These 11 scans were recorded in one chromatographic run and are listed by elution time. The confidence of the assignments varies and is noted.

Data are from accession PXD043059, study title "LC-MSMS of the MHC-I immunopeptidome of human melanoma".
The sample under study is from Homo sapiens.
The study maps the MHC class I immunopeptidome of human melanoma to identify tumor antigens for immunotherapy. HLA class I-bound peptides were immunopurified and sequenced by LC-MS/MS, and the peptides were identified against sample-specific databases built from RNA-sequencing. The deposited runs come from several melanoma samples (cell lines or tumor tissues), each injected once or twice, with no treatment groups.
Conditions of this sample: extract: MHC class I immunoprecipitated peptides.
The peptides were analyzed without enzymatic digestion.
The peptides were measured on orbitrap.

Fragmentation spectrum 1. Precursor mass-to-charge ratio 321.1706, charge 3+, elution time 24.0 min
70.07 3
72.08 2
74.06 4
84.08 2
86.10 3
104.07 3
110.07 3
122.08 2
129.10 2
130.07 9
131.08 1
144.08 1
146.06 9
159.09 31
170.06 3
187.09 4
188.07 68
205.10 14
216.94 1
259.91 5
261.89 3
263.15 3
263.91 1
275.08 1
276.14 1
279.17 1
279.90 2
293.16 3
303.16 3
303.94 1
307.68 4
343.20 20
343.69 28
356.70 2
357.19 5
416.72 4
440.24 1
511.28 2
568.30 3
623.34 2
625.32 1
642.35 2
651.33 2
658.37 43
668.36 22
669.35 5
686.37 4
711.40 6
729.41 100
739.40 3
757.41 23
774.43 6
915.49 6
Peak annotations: 205.10 is y1, 276.14 is y2, 293.16 is b6++, 686.37 is b7, 343.69 is b7++, 757.41 is b8, 187.09 is y1-H2O, 440.24 is b4-NH3, 511.28 is b5-NH3, 568.30 is b6-NH3, 668.36 is b7-H2O, 669.35 is b7-NH3, 739.40 is b8-H2O, 658.37 is a7, 729.41 is a8, 74.06 is immonium T, 159.09 is immonium W
What it could be:
1. RSRGAGTAW - 90%
Elemental formula: C40H64N16O12
Calculated monoisotopic mass: 960.4890 Da
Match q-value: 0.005
Protein match: ATP-binding cassette sub-family D member 1 (ABCD1, P33897)

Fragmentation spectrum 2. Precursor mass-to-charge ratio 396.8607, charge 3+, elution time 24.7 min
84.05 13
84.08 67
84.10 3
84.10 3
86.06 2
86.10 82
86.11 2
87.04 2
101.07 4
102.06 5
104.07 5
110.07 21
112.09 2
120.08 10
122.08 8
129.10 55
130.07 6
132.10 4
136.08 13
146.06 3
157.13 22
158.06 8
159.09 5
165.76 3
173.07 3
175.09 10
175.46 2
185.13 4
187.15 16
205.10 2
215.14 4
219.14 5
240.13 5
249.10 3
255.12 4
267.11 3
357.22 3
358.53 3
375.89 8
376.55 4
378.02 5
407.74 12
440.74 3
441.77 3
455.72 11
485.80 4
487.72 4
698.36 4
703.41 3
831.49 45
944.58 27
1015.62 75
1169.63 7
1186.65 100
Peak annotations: none made
What it could be: unknown

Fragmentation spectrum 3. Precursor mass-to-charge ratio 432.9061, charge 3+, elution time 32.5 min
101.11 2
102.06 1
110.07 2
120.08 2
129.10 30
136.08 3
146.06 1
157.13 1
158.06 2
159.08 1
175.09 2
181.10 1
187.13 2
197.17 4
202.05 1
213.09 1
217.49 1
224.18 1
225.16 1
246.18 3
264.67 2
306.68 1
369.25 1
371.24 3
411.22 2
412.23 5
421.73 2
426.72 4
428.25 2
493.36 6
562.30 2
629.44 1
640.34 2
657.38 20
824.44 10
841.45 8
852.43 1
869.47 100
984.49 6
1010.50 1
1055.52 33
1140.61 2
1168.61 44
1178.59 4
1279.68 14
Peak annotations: none made
What it could be: none found

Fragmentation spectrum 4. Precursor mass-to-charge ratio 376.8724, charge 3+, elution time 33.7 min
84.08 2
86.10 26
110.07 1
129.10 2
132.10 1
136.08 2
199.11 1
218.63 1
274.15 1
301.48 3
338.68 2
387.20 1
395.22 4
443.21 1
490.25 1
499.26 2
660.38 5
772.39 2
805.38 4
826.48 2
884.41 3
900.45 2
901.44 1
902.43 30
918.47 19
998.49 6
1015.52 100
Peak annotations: none made
What it could be: not identified

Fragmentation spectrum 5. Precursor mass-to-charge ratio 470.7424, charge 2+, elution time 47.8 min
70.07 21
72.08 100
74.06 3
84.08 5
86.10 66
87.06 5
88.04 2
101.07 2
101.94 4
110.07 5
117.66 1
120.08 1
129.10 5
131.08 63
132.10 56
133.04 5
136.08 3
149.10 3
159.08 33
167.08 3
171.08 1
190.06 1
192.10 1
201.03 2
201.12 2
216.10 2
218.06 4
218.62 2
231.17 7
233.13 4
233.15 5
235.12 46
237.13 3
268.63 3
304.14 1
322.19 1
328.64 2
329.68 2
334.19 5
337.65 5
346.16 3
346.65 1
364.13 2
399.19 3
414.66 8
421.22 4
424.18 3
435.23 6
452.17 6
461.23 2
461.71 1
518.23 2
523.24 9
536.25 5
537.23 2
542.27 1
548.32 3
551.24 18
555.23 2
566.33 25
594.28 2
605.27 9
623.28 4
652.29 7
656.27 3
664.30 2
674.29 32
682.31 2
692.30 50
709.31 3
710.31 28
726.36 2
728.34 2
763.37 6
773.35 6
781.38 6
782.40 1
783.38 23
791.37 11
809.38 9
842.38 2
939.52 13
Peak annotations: 132.10 is y1, 231.17 is y2, 235.12 is b2, 421.22 is b4, 536.25 is b5, 268.63 is b5++, 623.28 is b6, 710.31 is b7, 809.38 is b8, 304.14 is b3-H2O, 518.23 is b5-H2O, 605.27 is b6-H2O, 692.30 is b7-H2O, 346.65 is b7-H2O++, 791.37 is b8-H2O, 781.38 is a8, 399.19 is internal-PSVD, 70.07 is immonium P, 72.08 is immonium V, 86.10 is immonium L/I, 88.04 is immonium D, 110.07 is immonium H
What it could be:
1. HPSVDSSVL - 90%
Elemental formula: C40H65N11O15
Calculated monoisotopic mass: 939.4662 Da
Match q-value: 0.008
Protein match: Class E basic helix-loop-helix protein 40 (BHLHE40, O14503)

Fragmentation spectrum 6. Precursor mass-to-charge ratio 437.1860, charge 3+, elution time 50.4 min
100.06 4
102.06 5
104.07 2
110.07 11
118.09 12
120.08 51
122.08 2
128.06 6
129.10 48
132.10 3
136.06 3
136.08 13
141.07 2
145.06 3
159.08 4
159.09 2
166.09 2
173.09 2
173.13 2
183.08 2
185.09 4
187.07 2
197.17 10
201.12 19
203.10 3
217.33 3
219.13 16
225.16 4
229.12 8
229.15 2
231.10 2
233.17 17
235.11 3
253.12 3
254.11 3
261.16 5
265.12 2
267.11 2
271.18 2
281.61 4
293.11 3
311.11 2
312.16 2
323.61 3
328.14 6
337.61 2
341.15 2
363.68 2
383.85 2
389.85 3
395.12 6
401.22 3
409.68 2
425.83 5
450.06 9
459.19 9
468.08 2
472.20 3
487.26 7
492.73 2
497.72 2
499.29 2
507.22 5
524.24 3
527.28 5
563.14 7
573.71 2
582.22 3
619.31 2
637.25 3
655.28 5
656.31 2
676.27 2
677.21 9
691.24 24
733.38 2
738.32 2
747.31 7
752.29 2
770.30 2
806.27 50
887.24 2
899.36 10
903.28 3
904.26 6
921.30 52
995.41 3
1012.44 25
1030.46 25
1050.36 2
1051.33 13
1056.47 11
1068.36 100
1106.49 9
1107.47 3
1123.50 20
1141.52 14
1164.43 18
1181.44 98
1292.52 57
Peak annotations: none made
What it could be: no peptide assigned

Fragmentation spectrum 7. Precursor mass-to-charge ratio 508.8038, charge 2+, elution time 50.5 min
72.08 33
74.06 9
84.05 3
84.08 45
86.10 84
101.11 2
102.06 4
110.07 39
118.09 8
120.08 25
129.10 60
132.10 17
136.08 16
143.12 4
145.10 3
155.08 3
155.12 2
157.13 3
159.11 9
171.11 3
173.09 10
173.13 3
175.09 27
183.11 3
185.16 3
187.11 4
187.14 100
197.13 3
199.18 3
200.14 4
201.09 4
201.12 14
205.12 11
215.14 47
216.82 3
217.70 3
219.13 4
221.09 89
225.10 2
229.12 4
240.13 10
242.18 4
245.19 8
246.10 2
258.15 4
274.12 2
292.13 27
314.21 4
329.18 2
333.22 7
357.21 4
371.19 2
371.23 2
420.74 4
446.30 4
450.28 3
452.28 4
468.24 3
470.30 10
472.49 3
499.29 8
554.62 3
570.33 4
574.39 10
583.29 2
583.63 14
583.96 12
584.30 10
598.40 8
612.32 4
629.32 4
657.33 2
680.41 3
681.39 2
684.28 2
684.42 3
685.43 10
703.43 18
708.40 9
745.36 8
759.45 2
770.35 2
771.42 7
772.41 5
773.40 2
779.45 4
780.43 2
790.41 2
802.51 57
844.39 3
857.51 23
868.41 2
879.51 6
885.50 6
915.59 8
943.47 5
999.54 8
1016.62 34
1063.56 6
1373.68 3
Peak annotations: none made
What it could be: unidentified

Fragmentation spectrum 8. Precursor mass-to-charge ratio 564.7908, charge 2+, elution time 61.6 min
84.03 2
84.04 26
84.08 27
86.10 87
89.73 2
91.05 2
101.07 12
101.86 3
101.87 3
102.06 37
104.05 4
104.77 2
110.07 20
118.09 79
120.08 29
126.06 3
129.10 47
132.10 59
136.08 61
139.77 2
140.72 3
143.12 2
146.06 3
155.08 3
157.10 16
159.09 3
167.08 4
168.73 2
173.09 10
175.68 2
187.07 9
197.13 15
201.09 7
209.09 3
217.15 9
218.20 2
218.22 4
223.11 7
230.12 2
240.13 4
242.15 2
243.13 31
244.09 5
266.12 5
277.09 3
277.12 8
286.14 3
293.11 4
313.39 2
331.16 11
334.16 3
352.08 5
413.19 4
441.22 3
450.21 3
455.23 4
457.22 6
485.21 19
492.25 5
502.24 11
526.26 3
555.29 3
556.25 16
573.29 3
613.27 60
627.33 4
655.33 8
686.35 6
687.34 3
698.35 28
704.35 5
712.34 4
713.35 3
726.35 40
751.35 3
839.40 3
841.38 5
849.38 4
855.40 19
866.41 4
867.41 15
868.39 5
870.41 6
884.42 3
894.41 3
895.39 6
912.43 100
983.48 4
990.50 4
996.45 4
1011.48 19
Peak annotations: 118.09 is y1, 217.15 is y2, 201.09 is b2, 485.21 is b4, 613.27 is b5, 726.35 is b6, 855.40 is b7, 912.43 is b8, 1011.48 is b9, 627.33 is y6-NH3, 894.41 is b8-H2O, 895.39 is b8-NH3, 173.09 is a2, 457.22 is a4, 129.10 is internal-GV-CO, 157.10 is internal-GV, 187.07 is internal-EG, 242.15 is internal-QI, 243.13 is internal-IE, 266.12 is internal-HQ, 277.12 is internal-EF, 286.14 is internal-EGV, 413.19 is internal-FHQ, 84.04 is immonium E-H2O, 86.10 is immonium L/I, 101.07 is immonium Q, 102.06 is immonium E, 110.07 is immonium H, 120.08 is immonium F
What it could be:
1. AEFHQIEGVV - 98%
Elemental formula: C51H77N13O16
Calculated monoisotopic mass: 1127.5611 Da
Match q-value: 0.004
Protein match: Phenylalanine--tRNA ligase alpha subunit (FARSA, Q9Y285)

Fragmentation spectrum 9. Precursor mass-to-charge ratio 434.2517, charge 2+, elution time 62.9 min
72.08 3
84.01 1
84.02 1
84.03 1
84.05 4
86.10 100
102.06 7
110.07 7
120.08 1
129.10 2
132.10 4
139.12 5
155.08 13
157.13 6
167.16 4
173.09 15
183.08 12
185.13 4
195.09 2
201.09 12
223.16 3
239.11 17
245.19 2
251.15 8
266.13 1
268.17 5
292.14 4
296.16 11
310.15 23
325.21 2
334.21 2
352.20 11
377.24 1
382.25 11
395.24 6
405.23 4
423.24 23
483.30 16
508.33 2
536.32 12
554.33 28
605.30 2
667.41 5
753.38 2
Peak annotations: 132.10 is y1, 245.19 is y2, 382.25 is y3, 483.30 is y4, 554.33 is y5, 667.41 is y6, 334.21 is y6++, 201.09 is b2, 536.32 is y5-H2O, 325.21 is y6-H2O++, 183.08 is b2-H2O, 296.16 is b3-H2O, 605.30 is b6-H2O, 102.06 is a1, 173.09 is a2, 157.13 is internal-AL-CO, 185.13 is internal-AL, 223.16 is internal-HI-CO, 239.11 is internal-TH, 251.15 is internal-HI, 292.14 is internal-ATH-H2O, 310.15 is internal-ATH, 352.20 is internal-THI, 423.24 is internal-LATH, 84.05 is immonium E-H2O, 86.10 is immonium L/I, 110.07 is immonium H
What it could be:
1. EALATHIL - 98%
Elemental formula: C39H66N10O12
Calculated monoisotopic mass: 866.4862 Da
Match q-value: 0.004
Protein match: A-kinase anchor protein 11 (AKAP11, Q9UKA4)

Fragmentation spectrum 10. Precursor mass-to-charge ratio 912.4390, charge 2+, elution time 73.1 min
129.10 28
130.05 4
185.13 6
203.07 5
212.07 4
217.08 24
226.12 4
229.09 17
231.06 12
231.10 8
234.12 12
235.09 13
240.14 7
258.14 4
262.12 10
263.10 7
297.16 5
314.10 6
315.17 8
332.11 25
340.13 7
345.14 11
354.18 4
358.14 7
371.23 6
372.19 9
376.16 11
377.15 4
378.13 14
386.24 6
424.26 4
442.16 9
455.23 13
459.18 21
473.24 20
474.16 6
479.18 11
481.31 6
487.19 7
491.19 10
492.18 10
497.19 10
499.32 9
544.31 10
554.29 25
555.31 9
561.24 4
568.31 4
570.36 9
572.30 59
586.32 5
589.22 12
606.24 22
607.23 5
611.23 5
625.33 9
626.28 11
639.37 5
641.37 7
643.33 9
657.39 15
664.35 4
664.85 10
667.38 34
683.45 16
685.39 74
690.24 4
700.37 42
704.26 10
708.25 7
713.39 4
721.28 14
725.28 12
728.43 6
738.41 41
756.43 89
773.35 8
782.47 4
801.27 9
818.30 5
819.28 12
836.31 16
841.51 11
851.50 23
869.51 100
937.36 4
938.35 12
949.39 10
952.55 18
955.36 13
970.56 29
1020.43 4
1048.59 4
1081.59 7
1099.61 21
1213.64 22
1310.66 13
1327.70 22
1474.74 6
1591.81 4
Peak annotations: 235.09 is y2, 497.19 is y4, 611.23 is y5, 725.28 is y6, 955.36 is y8, 315.17 is b3, 372.19 is b4, 473.24 is b5, 572.30 is b6, 685.39 is b7, 756.43 is b8, 869.51 is b9, 970.56 is b10, 1099.61 is b11, 1213.64 is b12, 1327.70 is b13, 664.35 is b13++, 1474.74 is b14, 217.08 is y2-H2O, 332.11 is y3-H2O, 479.18 is y4-H2O, 708.25 is y6-NH3, 836.31 is y7-H2O, 937.36 is y8-H2O, 938.35 is y8-NH3, 297.16 is b3-H2O, 354.18 is b4-H2O, 455.23 is b5-H2O, 554.29 is b6-H2O, 667.38 is b7-H2O, 738.41 is b8-H2O, 851.50 is b9-H2O, 952.55 is b10-H2O, 1081.59 is b11-H2O, 1310.66 is b13-NH3, 544.31 is a6, 657.39 is a7, 728.43 is a8, 185.13 is internal-LA, 203.07 is internal-DD-CO, 229.09 is internal-NN, 231.06 is internal-DD, 231.10 is internal-TE, 234.12 is internal-NF-CO, 240.14 is internal-GTV-H2O, 258.14 is internal-GTV, 262.12 is internal-NF, 263.10 is internal-FD, 340.13 is internal-ENN-H2O, 345.14 is internal-TEN, 358.14 is internal-ENN, 371.23 is internal-GTVL, 376.16 is internal-NNF, 378.13 is internal-FDD, 386.24 is internal-KGTV, 459.18 is internal-TENN, 491.19 is internal-NNFD
What it could be:
1. ADKGTVLALTENNFDDT - 99%
Elemental formula: C77H122N20O31
Calculated monoisotopic mass: 1822.8585 Da
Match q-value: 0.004
Protein match: Thioredoxin domain-containing protein 5 (TXNDC5, Q8NBS9)

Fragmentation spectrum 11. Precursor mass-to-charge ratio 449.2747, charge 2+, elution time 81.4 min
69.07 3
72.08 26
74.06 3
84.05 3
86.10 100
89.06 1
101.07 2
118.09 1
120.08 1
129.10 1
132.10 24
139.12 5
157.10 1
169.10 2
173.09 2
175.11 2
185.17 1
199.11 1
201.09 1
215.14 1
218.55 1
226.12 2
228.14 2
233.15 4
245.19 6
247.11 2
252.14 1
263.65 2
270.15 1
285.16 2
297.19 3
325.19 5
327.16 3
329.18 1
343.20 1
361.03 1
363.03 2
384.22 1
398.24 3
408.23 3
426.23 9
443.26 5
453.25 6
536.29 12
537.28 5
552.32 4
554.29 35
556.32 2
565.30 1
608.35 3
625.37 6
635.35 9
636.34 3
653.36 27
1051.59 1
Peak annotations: 132.10 is y1, 245.19 is y2, 199.11 is b2, 270.15 is b3, 327.16 is b4, 426.23 is b5, 554.29 is b6, 653.36 is b7, 252.14 is b3-H2O, 408.23 is b5-H2O, 536.29 is b6-H2O, 635.35 is b7-H2O, 74.06 is a1, 398.24 is a5, 625.37 is a7, 129.10 is internal-GV-CO, 157.10 is internal-GV, 169.10 is internal-PA, 226.12 is internal-PAG, 228.14 is internal-VQ, 285.16 is internal-GVQ, 325.19 is internal-PAGV, 384.22 is internal-GVQV, 453.25 is internal-PAGVQ, 552.32 is internal-PAGVQV, 72.08 is immonium V, 84.05 is immonium Q-NH3, 86.10 is immonium L/I, 101.07 is immonium Q
What it could be:
1. TPAGVQVIL - 95%
Elemental formula: C41H72N10O12
Calculated monoisotopic mass: 896.5331 Da
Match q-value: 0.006
Protein match: Large ribosomal subunit protein bL34m (MRPL34, Q9BQ48)